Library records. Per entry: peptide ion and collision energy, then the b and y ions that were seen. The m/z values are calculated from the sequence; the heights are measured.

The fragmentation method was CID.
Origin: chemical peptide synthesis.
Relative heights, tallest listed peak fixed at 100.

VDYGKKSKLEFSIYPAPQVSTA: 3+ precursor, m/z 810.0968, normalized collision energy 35
278.135	2	y3
377.203	1	y4
574.819	2	b10(2+)
602.314	16	y6
648.353	5	b11(2+)
673.352	2	y7
691.869	5	b12(2+)
748.411	44	b13(2+)
770.404	22	y8
778.409	2	b7
829.943	76	b14(2+)
878.469	5	b15(2+)
906.504	3	b8
913.988	100	b16(2+)
933.468	14	y9
962.514	4	b17(2+)
1026.544	65	b18(2+)
1076.078	94	b19(2+)
1107.594	1	y20(2+)
1119.594	39	b20(2+)

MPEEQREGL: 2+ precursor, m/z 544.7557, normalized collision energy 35
229.101	2	b2
358.143	6	b3
450.698	5	b7(2+)
474.267	6	y4
479.235	100	y8(2+)
487.186	4	b4
602.326	9	y5
615.244	2	b5
731.368	12	y6
771.345	2	b6
860.411	14	y7
957.409	16	b8

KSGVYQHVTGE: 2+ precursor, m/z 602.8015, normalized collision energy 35
205.082	7	y2
216.134	2	b2
306.130	24	y3
372.224	12	b4
400.706	29	b7(2+)
405.198	7	y4
450.240	35	b8(2+)
500.764	100	b9(2+)
529.275	51	b10(2+)
535.287	11	b5
538.754	11	y10(2+)
542.257	37	y5
663.346	17	b6
670.315	7	y6
800.405	39	b7
833.379	24	y7
899.473	100	b8
932.447	3	y8
989.469	12	y9
1000.521	4	b9
1076.501	40	y10

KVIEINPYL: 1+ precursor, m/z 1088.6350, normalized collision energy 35
341.255	3	b3
392.218	17	y3
470.297	24	b4
506.261	12	y4
583.381	65	b5
619.345	2	y5
697.424	100	b6
748.388	5	y6
794.477	17	b7
861.472	9	y7
957.540	68	b8
960.540	1	y8

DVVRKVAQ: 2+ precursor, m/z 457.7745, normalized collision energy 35
147.076	27	y1
215.103	18	b2
218.114	26	y2
301.193	2	y5(2+)
314.171	3	b3
317.182	3	y3
349.221	3	b6(2+)
350.727	32	y6(2+)
384.740	10	b7(2+)
400.261	100	y7(2+)
445.277	7	y4
470.272	6	b4
598.367	17	b5
601.378	12	y5
697.436	48	b6
700.446	23	y6
768.473	74	b7

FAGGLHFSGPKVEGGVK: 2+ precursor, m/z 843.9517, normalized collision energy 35
246.181	3	y2
276.134	3	b3
303.203	4	y3
360.224	28	y4
409.203	3	b8(2+)
435.756	5	y9(2+)
437.714	4	b9(2+)
446.240	9	b5
479.272	4	y10(2+)
486.240	5	b10(2+)
489.267	22	y5
550.288	6	b11(2+)
552.806	8	y11(2+)
583.299	52	b6
588.335	13	y6
599.822	6	b12(2+)
621.336	71	y12(2+)
664.343	10	b13(2+)
677.878	13	y13(2+)
692.854	6	b14(2+)
706.388	19	y14(2+)
716.430	9	y7
721.365	14	b15(2+)
730.367	89	b7
734.899	75	y15(2+)
770.418	51	y16(2+)
770.899	29	b16(2+)
813.483	33	y8
817.399	48	b8
870.504	39	y9
874.421	18	b9
957.536	95	y10
971.473	4	b10
1099.568	16	b11
1104.605	100	y11
1198.637	11	b12
1241.664	49	y12
1327.679	24	b13
1354.748	3	y13
1384.701	8	b14
1441.722	5	b15
1468.791	3	y15
1539.828	1	y16
1540.791	6	b16

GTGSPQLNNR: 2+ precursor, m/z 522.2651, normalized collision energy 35
159.076	3	b2
175.119	10	y1
289.162	11	y2
303.130	21	b4
371.204	100	y6(2+)
400.183	4	b5
403.205	31	y3
414.720	12	y7(2+)
443.230	48	y8(2+)
493.754	26	y9(2+)
516.289	21	y4
528.241	2	b6
641.325	6	b7
644.347	11	y5
741.400	95	y6
755.368	5	b8
828.432	4	y7
869.411	3	b9
885.454	12	y8

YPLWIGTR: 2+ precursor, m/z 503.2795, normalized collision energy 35
175.119	5	y1
261.123	17	b2
276.167	3	y2
316.679	3	y5(2+)
333.188	24	y3
373.221	6	y6(2+)
374.207	15	b3
421.748	100	y7(2+)
446.272	49	y4
560.287	13	b4
632.352	82	y5
673.371	8	b5
730.392	2	b6
745.436	60	y6
831.440	2	b7
842.488	14	y7

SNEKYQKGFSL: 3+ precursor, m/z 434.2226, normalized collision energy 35
132.102	7	y1
202.082	17	b2
219.134	7	y2
311.645	1	b5(2+)
331.125	4	b3
340.192	2	y6(2+)
375.674	4	b6(2+)
421.724	4	y7(2+)
423.224	59	y4
459.220	1	b4
485.771	19	y8(2+)
541.767	34	b9(2+)
550.293	100	y9(2+)
551.319	81	y5
585.283	29	b10(2+)
607.314	20	y10(2+)
622.283	2	b5
679.377	3	y6
750.342	4	b6
842.441	2	y7

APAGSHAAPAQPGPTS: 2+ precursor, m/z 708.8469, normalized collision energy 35
304.150	5	y3
361.172	1	y4
458.225	66	y5
586.283	3	y6
592.284	3	b7
656.326	6	b15(2+)
657.320	5	y7
663.321	24	b8
754.373	21	y8
825.410	2	y9
831.411	6	b10
959.469	100	b11
1113.544	5	b13

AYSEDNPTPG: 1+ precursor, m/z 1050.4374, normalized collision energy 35
371.193	8	y4
485.235	3	y5
600.262	1	y6
680.252	18	b6
729.305	2	y7
777.305	8	b7
816.337	26	y8
878.353	100	b8
975.405	13	b9
979.400	2	y9